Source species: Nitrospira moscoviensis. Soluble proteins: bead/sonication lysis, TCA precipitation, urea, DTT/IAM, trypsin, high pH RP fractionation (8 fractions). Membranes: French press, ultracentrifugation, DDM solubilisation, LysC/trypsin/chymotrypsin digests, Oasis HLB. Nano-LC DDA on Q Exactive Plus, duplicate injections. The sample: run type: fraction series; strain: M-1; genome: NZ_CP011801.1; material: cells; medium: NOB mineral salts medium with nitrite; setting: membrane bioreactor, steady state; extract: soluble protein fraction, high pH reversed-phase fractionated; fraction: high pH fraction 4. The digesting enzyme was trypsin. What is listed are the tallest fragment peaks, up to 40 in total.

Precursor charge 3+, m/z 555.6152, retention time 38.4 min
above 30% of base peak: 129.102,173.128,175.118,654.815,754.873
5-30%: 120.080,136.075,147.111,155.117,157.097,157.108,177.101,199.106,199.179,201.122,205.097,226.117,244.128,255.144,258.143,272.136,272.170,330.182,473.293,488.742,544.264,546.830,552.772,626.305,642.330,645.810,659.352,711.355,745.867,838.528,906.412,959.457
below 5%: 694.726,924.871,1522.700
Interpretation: GVSLGFQSTEGEAARR, 0.99
Chemical formula: C69H113N23O25 | Theoretical neutral mass: 1663.8278 Da | Mass error: -2.4 ppm | From protein: Negative regulator of genetic competence ClpC/MecB (clpC, A0A0K2GD33) | Protein positions: 665-680 | Residues the ladder does not order: G1-V2, S8-E10, G11-E12, A13-R15
Assigned peaks:
175.12,y1
473.29,y4
659.35,y6
330.18,y6^2
488.74,y9^2
552.77,y10^2
626.31,y11^2
654.82,y12^2
711.36,y13^2
754.87,y14^2
157.10,b2
244.13,b3
745.87,b15^2
157.11,y1-18
642.33,y6-17
959.46,y9-17
645.81,y12-18^2
226.12,b3-18
129.10,a2
173.13,SL-28 internal
177.10,GF-28 internal
201.12,SL internal
205.10,GF internal
258.14,SLG internal
120.08,immonium F